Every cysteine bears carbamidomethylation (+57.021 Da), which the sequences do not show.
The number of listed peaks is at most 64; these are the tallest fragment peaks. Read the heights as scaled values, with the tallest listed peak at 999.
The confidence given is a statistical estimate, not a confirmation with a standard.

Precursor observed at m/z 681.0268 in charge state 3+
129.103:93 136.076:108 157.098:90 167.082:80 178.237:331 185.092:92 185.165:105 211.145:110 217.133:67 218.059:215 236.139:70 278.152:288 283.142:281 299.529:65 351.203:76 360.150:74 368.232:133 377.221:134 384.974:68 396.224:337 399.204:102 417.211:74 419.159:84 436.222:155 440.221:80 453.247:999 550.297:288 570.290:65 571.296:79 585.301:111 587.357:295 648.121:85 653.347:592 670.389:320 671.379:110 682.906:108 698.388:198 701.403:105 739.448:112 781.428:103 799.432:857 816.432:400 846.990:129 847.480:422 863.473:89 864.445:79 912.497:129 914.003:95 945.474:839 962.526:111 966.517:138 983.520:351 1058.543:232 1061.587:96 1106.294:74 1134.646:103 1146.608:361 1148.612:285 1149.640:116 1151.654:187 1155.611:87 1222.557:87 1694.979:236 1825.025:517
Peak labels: 278.152 -> y2+ +MK, 377.221 -> y3+ +V, 587.357 -> y5+ +PL, 701.403 -> y6+ +N, 351.203 -> y6++, 816.432 -> y7+ +D, 945.474 -> y8+ +E, 1058.543 -> y9+ +I, 585.301 -> b5+, 698.388 -> b6+ +L, 799.432 -> b7+ +T, 983.520 -> b9+ +PS, 129.103 -> y1-H2O+, 453.247 -> b4-NH3+, 781.428 -> b7-H2O+, 670.389 -> a6+, 570.290 -> PPFDL internal
Possible sequences:
* KPPFDLTPSIEDNPLVMK	very high
Explained intensity: 42%; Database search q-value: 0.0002; Order taken from the database: K1-D5, P8-S9, P14-L15, M17-K18

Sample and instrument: The study covers Spodoptera frugiperda and Trichoplusia ni. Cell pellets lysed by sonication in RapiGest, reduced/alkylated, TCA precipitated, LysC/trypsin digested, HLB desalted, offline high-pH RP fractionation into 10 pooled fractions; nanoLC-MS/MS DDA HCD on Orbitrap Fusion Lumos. Sample conditions: strain: High Five; material: cells; extract: tryptic peptides, high pH reversed-phase prefractionated; method: MaxQuant Andromeda peak list, HCD FTMS. Digestion protease: trypsin. Fragment peaks have been charge-reduced to 1+ wherever their charge could be determined.